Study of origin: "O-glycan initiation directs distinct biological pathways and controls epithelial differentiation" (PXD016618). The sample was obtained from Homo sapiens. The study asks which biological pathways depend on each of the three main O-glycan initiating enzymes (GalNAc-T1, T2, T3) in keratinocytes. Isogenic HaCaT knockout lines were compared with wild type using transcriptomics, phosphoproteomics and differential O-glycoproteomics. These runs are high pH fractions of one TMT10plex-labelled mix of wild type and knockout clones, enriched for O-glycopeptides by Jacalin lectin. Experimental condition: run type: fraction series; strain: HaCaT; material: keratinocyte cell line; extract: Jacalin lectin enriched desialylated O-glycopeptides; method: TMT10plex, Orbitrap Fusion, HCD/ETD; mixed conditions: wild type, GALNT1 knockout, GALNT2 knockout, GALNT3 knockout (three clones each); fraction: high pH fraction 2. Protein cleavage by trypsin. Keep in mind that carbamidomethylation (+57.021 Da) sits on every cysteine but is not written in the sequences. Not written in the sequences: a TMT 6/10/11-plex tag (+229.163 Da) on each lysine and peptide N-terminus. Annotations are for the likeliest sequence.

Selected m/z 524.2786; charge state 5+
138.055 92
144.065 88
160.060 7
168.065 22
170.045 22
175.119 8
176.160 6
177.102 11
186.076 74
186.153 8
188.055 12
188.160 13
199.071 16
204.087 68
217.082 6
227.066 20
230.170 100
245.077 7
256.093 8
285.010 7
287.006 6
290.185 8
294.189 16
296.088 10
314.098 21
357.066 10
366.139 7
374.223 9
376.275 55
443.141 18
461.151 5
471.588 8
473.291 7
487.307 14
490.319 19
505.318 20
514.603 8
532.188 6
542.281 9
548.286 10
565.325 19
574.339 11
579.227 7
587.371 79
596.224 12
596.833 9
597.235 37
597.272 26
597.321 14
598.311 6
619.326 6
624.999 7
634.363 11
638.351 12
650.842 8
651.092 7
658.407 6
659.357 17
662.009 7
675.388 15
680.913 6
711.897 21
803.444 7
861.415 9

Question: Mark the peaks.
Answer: {"230.170": "intact tag", "374.223": "b2", "376.275": "y1", "471.588": "b10+++", "487.307": "b3", "505.318": "y2", "514.603": "b11+++", "548.286": "b12+++", "619.326": "b14+++", "634.363": "y3", "638.351": "b9++", "659.357": "b5", "662.009": "b15+++", "861.415": "b7"}

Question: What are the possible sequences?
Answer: GSLGDSDGKHETVNQEEK
Reliability: confident

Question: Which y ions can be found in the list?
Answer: y1, y2 and y3.

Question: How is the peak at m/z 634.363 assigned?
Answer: The signal at m/z 634.363 corresponds to y3, namely the last 3 residues (EEK), charge 1+.

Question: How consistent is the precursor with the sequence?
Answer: Error -1.3 ppm vs. calculated m/z 524.2793.